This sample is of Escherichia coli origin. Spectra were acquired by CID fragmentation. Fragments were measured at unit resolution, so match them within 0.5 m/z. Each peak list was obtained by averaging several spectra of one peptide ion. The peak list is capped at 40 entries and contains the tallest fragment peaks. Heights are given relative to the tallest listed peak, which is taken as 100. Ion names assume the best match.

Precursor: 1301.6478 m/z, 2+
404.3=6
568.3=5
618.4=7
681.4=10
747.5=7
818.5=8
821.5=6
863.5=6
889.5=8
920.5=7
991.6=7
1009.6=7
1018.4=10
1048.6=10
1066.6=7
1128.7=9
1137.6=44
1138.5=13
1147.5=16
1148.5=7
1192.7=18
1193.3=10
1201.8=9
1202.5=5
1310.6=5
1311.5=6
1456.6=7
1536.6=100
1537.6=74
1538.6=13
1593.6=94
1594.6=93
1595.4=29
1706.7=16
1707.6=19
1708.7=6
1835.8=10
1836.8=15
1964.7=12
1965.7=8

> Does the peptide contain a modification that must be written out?
No modification to report.

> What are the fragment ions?
y4 (404.3), y6 +TL (618.4), y8 +AE (818.5), y9 +A (889.5), y10 +E (1018.4), y11 +E (1147.5), y12 +Y (1310.6), y14 +PE (1536.6), y15 +G (1593.6), y16 +L (1706.7), y17 +E (1835.8), y18 +E (1964.7), y21(2+) +PVL (1137.6), y22(2+) +Q (1201.8), b9 (1009.6), b10 +G (1066.6), y21-H2O(2+) (1128.7), y22-H2O(2+) (1192.7), b9-H2O (991.6), b10-H2O (1048.6), y11+i (1148.5), y14+i (1537.6), y15+i (1594.6), y16+i (1707.6), y18+i (1965.7)

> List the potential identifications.
TVQPVLEELGPEYEEAAETLGATR (firm)

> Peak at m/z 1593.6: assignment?
The peak at m/z 1593.6 belongs to y15, i.e. the last 15 residues (GPEYEEAAETLGATR), charge 1+.

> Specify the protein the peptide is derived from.
Sulfate transport system permease protein CysT (cysU, P16701), residues 158 to 181.

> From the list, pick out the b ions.
b9 and b10.